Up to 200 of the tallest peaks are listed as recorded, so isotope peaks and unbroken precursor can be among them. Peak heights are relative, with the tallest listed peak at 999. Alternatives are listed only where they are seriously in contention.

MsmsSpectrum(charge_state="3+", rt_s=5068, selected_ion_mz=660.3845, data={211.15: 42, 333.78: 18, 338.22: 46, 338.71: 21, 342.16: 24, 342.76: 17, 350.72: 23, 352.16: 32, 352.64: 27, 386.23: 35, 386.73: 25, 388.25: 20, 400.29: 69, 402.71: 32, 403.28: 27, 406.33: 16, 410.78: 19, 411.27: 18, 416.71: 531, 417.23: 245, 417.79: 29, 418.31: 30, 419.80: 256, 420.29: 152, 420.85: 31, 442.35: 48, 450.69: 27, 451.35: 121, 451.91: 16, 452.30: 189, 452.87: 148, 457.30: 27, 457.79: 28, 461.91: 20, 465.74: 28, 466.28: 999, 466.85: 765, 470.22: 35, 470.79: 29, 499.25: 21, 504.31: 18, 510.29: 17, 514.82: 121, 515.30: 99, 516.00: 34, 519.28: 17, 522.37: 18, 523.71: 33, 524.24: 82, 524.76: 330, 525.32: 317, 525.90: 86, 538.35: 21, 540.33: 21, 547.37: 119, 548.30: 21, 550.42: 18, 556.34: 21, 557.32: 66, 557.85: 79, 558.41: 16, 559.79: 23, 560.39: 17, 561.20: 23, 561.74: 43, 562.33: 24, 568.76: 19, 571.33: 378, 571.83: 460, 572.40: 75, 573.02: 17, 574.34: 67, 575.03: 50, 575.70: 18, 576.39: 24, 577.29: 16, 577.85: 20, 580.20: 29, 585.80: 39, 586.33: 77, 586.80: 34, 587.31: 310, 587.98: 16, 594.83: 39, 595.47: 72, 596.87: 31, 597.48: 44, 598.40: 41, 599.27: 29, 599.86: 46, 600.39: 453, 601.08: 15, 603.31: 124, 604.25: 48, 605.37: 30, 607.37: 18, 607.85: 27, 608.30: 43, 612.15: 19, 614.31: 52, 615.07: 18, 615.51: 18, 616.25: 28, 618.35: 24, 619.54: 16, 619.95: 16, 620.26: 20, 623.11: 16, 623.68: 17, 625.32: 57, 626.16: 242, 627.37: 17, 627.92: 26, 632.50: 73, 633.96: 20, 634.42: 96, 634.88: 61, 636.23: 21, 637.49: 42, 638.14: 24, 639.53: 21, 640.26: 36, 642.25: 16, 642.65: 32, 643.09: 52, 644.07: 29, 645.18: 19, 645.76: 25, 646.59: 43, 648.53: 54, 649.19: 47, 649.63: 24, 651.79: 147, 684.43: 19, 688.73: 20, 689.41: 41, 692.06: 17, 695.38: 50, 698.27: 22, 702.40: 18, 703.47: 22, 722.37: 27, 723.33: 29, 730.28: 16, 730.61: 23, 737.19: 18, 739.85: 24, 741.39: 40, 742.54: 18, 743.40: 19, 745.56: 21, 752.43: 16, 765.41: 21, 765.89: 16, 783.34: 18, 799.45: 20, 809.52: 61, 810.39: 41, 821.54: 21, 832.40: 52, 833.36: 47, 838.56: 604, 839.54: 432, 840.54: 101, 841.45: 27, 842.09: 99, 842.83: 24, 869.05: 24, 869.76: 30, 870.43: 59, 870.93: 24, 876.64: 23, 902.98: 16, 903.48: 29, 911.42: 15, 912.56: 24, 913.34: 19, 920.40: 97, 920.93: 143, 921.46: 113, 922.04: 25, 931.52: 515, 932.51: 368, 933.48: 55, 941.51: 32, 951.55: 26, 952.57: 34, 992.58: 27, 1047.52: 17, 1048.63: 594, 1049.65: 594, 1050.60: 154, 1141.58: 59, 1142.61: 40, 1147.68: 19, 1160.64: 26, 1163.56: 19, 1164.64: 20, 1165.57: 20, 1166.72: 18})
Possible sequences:
#1 [TMTpro]-HGGFEVPLPGSPVLIR: very high, 99%
Modified residues: a TMTpro tag on the N-terminus
Molecular formula: C86[13C]7H148N22[15N]2O23
Error: -0.4 ppm
Explained intensity: 32%
Bond coverage: 8 of 15
Source protein: Protein-N(5)-glutamine methyltransferase PrmC, methylates polypeptide chain release factors RF1 and RF2 (KY5_3750, A0A291QB27)
Protein positions: 99-114
Precursor neutral mass: 1978.132 Da
Annotation: b5++ (416.71), y8++ (419.80), b1 (442.35), b6++ (466.28), b2 (499.25), b7++ (514.82), y10++ (524.76), b3 (556.34), b8++ (571.33), y5 (597.48), b5 (832.40), y8 (838.56), b6 (931.52), b6 iso1 (932.51), y9 (951.55), y10 (1048.63), b8 (1141.58), b8 iso1 (1142.61)

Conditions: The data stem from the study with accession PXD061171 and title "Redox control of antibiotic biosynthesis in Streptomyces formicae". Species of origin: Streptomyces formicae. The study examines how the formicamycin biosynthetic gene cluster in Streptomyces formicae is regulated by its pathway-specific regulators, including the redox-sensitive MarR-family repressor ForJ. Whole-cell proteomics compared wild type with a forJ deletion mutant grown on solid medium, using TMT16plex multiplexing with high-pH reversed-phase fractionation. Recorded for this sample: material: whole-cell biomass; medium: SFM agar; time: 5 days growth. Digestion of the proteins employed trypsin. Recorded with CID fragmentation (instrument: Orbitrap Eclipse). Expect fragment mass errors of up to 0.5 m/z.